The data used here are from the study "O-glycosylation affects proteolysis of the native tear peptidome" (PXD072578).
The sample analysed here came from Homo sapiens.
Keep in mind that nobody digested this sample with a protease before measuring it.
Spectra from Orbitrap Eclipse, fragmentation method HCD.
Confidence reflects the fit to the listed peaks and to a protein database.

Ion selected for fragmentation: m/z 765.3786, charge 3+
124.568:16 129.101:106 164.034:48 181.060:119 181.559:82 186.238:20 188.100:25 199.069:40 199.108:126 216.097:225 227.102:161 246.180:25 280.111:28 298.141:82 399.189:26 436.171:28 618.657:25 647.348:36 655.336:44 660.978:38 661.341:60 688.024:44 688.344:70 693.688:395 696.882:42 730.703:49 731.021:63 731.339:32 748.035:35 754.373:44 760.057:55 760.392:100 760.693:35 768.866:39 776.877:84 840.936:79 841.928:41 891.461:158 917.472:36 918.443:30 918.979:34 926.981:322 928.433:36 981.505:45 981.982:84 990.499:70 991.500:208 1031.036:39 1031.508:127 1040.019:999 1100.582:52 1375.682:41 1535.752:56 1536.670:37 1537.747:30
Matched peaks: 246.180 y2, 696.882 y10^2+, 776.877 y11^2+, 840.936 y12^2+, 891.461 y13^2+, 926.981 y14^2+, 991.500 y15^2+, 661.341 y15^3+, 1040.019 y16^2+, 693.688 y16^3+, 216.097 b2, 1100.582 y8-NH3, 1375.682 y10-NH3, 688.344 y10-NH3^2+, 1535.752 y11-NH3, 1031.036 y16-H2O^2+, 1031.508 y16-NH3^2+, 199.069 b2-NH3, 188.100 a2, 199.108 internal-PE-CO, 227.102 internal-PE, 298.141 internal-PEA, 399.189 internal-PEAT
ID: SQPEATKC[Carbamidomethyl]FQWQRNMRKV (good, 90%)
Formula: C98H156N32O28S2 | Monoisotopic mass: 2293.1208 Da | Mass error: -3.0 ppm | Bonds covered: 8 of 17 | Protein: Lactotransferrin (LTF, P02788) | Neutral mass: 2293.114 Da